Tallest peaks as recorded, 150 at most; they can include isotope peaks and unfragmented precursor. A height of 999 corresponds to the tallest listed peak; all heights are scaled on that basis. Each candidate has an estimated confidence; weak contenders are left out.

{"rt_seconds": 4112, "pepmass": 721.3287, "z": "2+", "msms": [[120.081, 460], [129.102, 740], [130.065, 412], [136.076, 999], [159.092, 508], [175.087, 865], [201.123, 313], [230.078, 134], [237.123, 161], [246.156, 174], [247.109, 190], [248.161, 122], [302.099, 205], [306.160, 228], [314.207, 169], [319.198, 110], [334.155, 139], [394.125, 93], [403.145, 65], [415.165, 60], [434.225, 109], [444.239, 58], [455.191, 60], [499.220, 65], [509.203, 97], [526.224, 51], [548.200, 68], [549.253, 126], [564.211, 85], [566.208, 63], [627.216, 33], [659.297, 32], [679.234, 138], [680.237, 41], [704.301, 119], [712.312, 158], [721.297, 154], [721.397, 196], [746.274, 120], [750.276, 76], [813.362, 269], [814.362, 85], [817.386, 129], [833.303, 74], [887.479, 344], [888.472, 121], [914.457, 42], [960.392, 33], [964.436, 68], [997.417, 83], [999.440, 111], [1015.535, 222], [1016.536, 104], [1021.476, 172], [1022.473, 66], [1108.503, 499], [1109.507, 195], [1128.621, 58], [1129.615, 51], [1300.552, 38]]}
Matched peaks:
imm(W) 159.092
y10 1108.503
imm(F) 120.081
a2 306.160
y10 isotope 1109.507
y2 246.156
y9 1021.476
parent-H2O 2+ 712.312
b2 334.155
y7 817.386
y6 704.301
y8 964.436
y9 isotope 1022.473
Candidate: FWSGFLNDNDAR 0.99
Mass error: +0.4 ppm
Matched intensity: 27%
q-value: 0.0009
Protein's organism: Plasmodium falciparum
Residues whose order the peaks leave open: F1-W2, N7-D10, A11-R12

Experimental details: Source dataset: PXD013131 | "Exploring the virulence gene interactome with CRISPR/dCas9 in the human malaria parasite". The biological source of the sample is Plasmodium falciparum 3D7. Experimental condition: strain: 3D7. The proteins had been digested by trypsin. Peptides were fragmented with HCD and the spectra were recorded on Q Exactive HF-X.